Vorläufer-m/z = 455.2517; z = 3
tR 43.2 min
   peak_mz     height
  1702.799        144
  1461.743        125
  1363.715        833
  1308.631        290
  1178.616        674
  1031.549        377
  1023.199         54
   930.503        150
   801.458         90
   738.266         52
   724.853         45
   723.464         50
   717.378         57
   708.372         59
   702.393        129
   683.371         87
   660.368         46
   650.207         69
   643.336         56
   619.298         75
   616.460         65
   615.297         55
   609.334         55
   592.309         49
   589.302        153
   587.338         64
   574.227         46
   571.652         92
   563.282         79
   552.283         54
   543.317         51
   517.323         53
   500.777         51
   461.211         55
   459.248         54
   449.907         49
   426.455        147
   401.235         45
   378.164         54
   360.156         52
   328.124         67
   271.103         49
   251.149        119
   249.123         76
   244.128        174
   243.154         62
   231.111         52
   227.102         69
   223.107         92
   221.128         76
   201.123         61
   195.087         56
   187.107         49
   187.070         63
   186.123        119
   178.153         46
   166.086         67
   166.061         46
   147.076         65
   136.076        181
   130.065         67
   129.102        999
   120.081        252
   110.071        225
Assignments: 166.086 y1+ +F | 223.107 y2+ +G | 461.211 y4+ +TH | 231.111 y4++ | 589.302 y5+ +K | 702.393 y6+ +L | 801.458 y7+ +V | 401.235 y7++ | 930.503 y8+ +E | 1031.549 y9+ +T | 1178.616 y10+ +F | 186.123 b2+ +GK | 563.282 b5+ +FTE | 360.156 internal-FTE-H2O | 378.164 internal-FTE | 110.071 Imm-H | 120.081 Imm-F
Peptide: GKFTEVLKTHGF
ID confidence: 99%
Also possible: n/a
Modifications: none
Molecular formula: C64H98N16O17
Mass error: +2.7 ppm
Explained intensity: 34%
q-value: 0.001
From protein: Large ribosomal subunit protein uL13 (RPL13A, Q3SZ90)
Protein positions: 190-201
Taxon: Bos taurus

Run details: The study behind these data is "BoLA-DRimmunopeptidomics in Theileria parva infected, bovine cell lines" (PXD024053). The sample derives from Bos taurus. Which protease was used? None; the peptides were measured undigested.